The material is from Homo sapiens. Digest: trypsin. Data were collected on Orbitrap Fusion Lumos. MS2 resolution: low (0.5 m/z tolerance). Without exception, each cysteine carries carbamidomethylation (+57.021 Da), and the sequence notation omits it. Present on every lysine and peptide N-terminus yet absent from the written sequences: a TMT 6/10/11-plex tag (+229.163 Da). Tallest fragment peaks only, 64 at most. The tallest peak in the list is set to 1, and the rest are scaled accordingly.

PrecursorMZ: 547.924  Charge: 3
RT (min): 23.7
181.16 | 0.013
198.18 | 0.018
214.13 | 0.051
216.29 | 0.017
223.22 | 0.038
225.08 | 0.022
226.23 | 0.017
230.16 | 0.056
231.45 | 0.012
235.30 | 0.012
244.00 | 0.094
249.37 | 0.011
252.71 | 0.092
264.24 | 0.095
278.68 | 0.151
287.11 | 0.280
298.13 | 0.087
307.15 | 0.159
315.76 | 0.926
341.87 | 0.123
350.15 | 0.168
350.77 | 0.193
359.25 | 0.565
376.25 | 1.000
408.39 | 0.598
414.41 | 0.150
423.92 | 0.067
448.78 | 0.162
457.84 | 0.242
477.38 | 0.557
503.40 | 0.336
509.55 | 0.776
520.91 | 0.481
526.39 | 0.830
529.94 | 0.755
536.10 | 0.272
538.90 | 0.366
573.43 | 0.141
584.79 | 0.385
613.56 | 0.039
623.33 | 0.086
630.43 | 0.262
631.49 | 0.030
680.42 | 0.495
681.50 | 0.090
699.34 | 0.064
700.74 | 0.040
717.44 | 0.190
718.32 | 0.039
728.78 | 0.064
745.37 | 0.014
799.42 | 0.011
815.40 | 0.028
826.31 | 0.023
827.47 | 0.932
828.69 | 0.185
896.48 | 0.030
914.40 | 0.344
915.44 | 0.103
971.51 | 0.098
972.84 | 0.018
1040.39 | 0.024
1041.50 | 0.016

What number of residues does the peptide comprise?
Peptide length = 10 residues.

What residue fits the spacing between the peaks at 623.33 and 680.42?
It works out to 57.09, which fits glycine (G) (residue mass 57.02).

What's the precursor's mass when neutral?
Neutral mass = 3 × (m/z − 1.00728) = 1640.750 Da.

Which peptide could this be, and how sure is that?
#1 DDYGFSGS[+79.9663]QK: 0.99

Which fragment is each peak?
376.25: y1
252.71: y2^2
815.40: y5
408.39: y5^2
623.33: b3
680.42: b4
827.47: b5
414.41: b5^2
914.40: b6
457.84: b6^2
971.51: b7
573.43: y3-H3PO4
630.43: y4-H3PO4
315.76: y4-H3PO4^2
717.44: y5-H3PO4
896.48: b6-H2O
448.78: b6-H2O^2
477.38: b7-H2O^2
1040.39: b8-H3PO4
520.91: b8-H3PO4^2
584.79: b9-H3PO4^2
359.25: y5-H3PO4^2 or y1-NH3
631.49: y4-H3PO4 M+1
681.50: b4 M+1
718.32: y5-H3PO4 M+1
915.44: b6 M+1
1041.50: b8-H3PO4 M+1

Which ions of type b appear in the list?
b3, b4, b5, b6 and b7.